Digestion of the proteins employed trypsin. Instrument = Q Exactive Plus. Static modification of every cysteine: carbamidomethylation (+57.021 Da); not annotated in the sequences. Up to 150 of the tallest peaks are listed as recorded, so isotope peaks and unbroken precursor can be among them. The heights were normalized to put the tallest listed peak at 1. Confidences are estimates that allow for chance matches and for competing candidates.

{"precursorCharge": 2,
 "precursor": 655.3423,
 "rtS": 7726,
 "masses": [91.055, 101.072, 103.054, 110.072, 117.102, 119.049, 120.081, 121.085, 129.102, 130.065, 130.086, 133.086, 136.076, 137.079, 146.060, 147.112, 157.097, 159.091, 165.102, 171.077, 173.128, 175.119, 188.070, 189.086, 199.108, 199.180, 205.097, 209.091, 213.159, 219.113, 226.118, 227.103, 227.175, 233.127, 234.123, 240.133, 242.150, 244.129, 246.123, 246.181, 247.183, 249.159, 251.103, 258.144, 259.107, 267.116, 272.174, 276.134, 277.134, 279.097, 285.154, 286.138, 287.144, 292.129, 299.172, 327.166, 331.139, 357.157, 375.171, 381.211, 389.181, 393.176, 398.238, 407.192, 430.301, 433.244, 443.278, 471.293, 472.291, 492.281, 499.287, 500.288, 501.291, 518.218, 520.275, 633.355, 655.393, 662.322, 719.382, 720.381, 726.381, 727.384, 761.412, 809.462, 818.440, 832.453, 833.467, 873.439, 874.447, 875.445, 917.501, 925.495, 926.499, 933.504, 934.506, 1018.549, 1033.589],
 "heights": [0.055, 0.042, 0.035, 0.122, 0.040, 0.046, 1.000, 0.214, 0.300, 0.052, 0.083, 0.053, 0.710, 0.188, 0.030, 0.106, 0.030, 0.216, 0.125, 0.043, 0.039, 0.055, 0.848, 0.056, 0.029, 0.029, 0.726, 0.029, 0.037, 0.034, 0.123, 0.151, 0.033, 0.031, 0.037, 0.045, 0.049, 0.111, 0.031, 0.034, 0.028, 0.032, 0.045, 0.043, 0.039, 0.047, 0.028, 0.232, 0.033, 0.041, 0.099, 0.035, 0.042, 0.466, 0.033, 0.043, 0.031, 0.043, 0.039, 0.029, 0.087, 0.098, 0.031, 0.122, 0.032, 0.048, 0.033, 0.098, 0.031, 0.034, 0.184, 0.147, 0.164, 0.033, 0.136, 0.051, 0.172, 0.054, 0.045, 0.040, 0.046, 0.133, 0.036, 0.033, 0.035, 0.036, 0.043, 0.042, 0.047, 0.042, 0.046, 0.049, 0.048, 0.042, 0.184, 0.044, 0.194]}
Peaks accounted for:
- y1 +W, 205.097
- y2 +S, 292.129
- y3 +T, 393.176
- b2 +DK, 244.129
- b3 +Y, 407.192
- b4 +I, 520.275
- b5 +L, 633.355
- b6 +Q, 761.412
- b6 2+, 381.211
- b7 +G, 818.440
- b8 +V, 917.501
- b9 +T, 1018.549
- y3-H2O, 375.171
- b2-H2O, 226.118
- b2-NH3, 227.103
- b3-H2O, 389.181
- a4, 492.281
- internal-GVT-H2O, 240.133
- internal-GVT, 258.144
- internal-QGV, 285.154
- internal-LQG, 299.172
- internal-LQGV, 398.238
- Imm-Q, 101.072
- Imm-Y, 136.076
- Imm-W, 159.091
- Imm-Y 13C, 137.079
Putative peptide: DKYILQGVTSW
Estimated probability: 99%
PTMs: none
Matched intensity: 37%
Observed mass: 1308.670 Da
Order taken from the database: D1-K2